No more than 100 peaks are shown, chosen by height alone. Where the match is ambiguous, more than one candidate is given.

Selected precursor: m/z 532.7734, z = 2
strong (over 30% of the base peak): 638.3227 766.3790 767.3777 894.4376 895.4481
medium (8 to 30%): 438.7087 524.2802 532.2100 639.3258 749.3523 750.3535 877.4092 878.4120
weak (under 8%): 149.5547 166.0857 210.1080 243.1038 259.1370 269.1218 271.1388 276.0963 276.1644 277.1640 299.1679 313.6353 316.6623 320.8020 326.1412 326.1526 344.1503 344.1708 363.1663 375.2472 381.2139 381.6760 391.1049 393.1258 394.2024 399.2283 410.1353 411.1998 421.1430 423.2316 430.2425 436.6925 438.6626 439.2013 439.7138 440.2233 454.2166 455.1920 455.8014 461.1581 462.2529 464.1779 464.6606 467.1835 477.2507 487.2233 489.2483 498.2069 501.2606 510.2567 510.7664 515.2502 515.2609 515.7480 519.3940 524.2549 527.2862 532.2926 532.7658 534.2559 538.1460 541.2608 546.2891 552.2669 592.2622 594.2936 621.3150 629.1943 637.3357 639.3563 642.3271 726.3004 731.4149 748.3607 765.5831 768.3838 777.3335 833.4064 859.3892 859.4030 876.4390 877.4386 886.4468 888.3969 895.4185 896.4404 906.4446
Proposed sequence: [Carbamidomethyl]-IQQNTFTR (fairly high)
Mods: carbamidomethylation on the N-terminus
Chemical formula: C45H73N15O15
Monoisotopic mass: 1063.5411 Da
Precursor mass error: -8.3 ppm
Bond coverage: 6 of 7
Neutral mass: 1063.532 Da
Order not shown by the fragments: T7-R8
Fragment assignments:
- y2 +TR, 276.16
- y3 +F, 423.23
- y4 +T, 524.28
- y5 +N, 638.32
- y6 +Q, 766.38
- y7 +Q, 894.44
- b2 +[Carbamidomethyl]-IQ, 299.17
- y2-NH3, 259.14
- y6-H2O, 748.36
- y6-NH3, 749.35
- y7-NH3, 877.41
- a3, 399.23
- precursor-NH3++, 524.25
- int(NTF), 363.17
- y5 isotope, 639.33
- y6-NH3 isotope, 750.35
- y6 isotope, 767.38
- y6 2nd isotope, 768.38
- y7-NH3 isotope, 878.41
- y7 isotope, 895.45

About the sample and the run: The sample comes from Homo sapiens. Sample details: strain: FreeStyle 293-F; material: cells; treatment: vehicle (DMSO); time: 10 min. The digestion used trypsin.